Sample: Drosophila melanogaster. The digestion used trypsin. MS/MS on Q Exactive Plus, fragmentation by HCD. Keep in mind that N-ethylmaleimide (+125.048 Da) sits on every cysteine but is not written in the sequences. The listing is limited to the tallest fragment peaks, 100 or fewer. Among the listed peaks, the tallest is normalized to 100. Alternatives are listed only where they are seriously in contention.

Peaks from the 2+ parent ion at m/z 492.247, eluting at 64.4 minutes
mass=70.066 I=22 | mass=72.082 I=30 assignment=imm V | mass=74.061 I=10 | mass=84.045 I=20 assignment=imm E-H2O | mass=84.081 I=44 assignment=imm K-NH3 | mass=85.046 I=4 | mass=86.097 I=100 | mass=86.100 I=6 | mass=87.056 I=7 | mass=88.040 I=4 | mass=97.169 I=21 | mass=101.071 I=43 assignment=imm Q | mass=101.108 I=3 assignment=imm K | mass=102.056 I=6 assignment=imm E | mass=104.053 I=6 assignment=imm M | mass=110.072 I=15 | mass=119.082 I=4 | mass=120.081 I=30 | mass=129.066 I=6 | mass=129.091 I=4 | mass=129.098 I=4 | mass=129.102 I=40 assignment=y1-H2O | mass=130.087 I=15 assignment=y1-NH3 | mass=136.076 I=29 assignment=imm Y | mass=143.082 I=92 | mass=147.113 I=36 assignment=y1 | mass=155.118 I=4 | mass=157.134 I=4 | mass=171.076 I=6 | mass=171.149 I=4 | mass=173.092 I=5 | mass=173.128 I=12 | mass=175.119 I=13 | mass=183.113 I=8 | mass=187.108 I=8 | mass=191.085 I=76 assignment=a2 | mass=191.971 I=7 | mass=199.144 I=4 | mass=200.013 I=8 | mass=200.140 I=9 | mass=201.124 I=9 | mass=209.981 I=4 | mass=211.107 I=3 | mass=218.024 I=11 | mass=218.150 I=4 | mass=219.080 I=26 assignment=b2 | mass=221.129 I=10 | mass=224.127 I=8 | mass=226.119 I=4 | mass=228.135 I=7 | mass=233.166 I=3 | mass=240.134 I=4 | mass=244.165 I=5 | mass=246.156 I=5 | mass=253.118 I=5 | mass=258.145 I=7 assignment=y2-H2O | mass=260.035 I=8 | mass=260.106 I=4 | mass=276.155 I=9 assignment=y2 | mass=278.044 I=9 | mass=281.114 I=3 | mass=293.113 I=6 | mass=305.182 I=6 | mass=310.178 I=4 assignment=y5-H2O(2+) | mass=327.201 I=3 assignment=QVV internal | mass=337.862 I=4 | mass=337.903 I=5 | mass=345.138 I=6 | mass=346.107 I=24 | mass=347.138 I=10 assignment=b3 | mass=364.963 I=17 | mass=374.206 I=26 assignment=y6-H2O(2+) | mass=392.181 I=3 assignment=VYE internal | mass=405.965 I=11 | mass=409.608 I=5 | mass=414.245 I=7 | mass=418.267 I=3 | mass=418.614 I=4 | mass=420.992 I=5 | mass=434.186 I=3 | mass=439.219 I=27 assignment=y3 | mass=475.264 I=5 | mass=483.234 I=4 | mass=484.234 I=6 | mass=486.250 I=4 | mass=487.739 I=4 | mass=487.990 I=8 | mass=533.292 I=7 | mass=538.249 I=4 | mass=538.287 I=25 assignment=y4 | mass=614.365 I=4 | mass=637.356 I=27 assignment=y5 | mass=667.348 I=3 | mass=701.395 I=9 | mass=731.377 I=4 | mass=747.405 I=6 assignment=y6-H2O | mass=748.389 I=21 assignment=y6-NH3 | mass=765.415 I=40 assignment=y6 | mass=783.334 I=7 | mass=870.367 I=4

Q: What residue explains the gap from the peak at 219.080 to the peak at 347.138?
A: The step is 128.058; glutamine (Q) has residue mass 128.059 and matches it.

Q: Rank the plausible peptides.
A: SMQVVYEK
ID confidence: 99%
Other possibilities: none in contention

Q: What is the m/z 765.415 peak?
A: m/z 765.415 is assigned as y6, that is, the last 6 residues (QVVYEK), charge 1+.

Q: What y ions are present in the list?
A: y1, y2, y3, y4, y5 and y6.